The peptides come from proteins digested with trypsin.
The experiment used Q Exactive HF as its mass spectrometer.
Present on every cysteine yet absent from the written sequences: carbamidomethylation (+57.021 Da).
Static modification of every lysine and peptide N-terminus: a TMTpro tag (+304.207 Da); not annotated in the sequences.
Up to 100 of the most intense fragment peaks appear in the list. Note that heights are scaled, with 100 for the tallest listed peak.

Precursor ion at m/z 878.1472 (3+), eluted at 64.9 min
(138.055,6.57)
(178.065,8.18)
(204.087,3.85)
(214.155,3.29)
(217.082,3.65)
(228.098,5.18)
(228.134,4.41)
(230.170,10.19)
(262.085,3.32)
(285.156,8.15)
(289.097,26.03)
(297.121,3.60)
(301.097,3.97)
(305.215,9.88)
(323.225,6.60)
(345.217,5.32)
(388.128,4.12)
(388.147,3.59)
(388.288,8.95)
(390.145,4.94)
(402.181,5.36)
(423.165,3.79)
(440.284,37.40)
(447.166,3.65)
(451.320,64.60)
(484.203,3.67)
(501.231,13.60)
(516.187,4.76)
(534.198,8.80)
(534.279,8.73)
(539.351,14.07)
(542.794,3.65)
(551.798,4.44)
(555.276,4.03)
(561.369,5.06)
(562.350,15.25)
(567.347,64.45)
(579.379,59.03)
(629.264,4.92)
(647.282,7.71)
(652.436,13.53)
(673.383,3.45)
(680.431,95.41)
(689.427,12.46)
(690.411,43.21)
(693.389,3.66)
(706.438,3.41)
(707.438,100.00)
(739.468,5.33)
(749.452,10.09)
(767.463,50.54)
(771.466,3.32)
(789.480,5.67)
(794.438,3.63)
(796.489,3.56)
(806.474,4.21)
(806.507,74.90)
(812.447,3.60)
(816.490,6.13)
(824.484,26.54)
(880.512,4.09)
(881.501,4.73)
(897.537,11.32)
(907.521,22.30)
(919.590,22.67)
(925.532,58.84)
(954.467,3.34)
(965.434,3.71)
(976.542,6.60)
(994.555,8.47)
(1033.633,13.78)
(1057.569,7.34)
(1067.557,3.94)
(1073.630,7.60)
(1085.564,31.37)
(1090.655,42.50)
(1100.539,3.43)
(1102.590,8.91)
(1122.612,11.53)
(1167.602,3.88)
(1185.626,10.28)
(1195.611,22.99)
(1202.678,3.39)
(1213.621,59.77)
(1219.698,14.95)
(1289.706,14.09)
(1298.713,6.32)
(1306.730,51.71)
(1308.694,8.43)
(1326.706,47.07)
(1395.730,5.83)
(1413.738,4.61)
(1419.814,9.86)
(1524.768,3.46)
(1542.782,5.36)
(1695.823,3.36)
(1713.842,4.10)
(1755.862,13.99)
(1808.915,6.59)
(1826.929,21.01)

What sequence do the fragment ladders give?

Precursor: m/z 878.1472; charge: 3+; neutral mass: 2631.420 Da.

Stepping through the y ions from the C-terminus, beginning from water plus a proton (19.018):
y1 451.320: +432.302 = K(+304.21)
y2 579.379: +128.059 = Q
y3 707.438: +128.059 = Q
y4 806.507: +99.069 = V
y5 919.590: +113.083 = L/I
y6 1033.633: +114.043 = N
y7 1090.655: +57.022 = G
y8 1219.698: +129.043 = E
y9 1306.730: +87.032 = S
y10 1419.814: +113.084 = L/I
Remainder from the last y ion to MH+: 1212.61 = an unread stretch

Reading the b ions from the N-terminus, with a proton (1.007) as the start:
b2 567.347: +566.340 = maybe V + Y, after taking off the terminal +304.21; order not shown
b3 680.431: +113.084 = L/I
b4 767.463: +87.032 = S
b5 824.484: +57.021 = G
b6 925.532: +101.048 = T
b7 1085.564: +160.032 = C(+57.02)
b8 1213.621: +128.057 = Q
b9 1326.706: +113.085 = L/I
b10 1413.738: +87.032 = S
b11 1542.782: +129.044 = E
b13 1713.842: +171.060 = maybe G + N; order not shown
b14 1826.929: +113.087 = L/I

Reading, N- to C-terminus: <566.340>LSGTCQLSEGNLVQQK (unresolved stretches are given as masses). Read L as L or I.

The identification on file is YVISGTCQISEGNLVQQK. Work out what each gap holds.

- [TMTpro]-YV: calculated 566.339, observed 566.340
Peptide mass: 2631.419 Da (calculated).

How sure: firm
Explained peaks:
* 217.082 = internal SE
* 228.134 = internal NL
* 262.085 = internal TC
* 285.156 = internal GNL
* 289.097 = internal CQ
* 305.215 = cleaved tag
* 388.147 = internal SEGN
* 390.145 = internal TCQ
* 402.181 = internal CQI
* 440.284 = a1
* 447.166 = internal GTCQ
* 451.320 = y1
* 539.351 = a2
* 561.369 = y2-H2O
* 562.350 = y2-NH3
* 567.347 = b2
* 579.379 = y2
* 652.436 = a3
* 680.431 = b3
* 689.427 = y3-H2O
* 690.411 = y3-NH3
* 707.438 = y3
* 739.468 = a4
* 749.452 = b4-H2O
* 767.463 = b4
* 789.480 = y4-NH3
* 796.489 = a5
* 806.474 = b5-H2O
* 806.507 = y4
* 824.484 = b5
* 897.537 = a6
* 907.521 = b6-H2O
* 919.590 = y5
* 925.532 = b6
* 1033.633 = y6
* 1057.569 = a7
* 1067.557 = b7-H2O
* 1073.630 = y7-NH3
* 1085.564 = b7
* 1090.655 = y7
* 1185.626 = a8
* 1195.611 = b8-H2O
* 1202.678 = y8-NH3
* 1213.621 = b8
* 1219.698 = y8
* 1289.706 = y9-NH3
* 1298.713 = a9
* 1306.730 = y9
* 1308.694 = b9-H2O
* 1326.706 = b9
* 1395.730 = b10-H2O
* 1413.738 = b10
* 1419.814 = y10
* 1524.768 = b11-H2O
* 1542.782 = b11
* 1695.823 = b13-H2O
* 1713.842 = b13
* 1826.929 = b14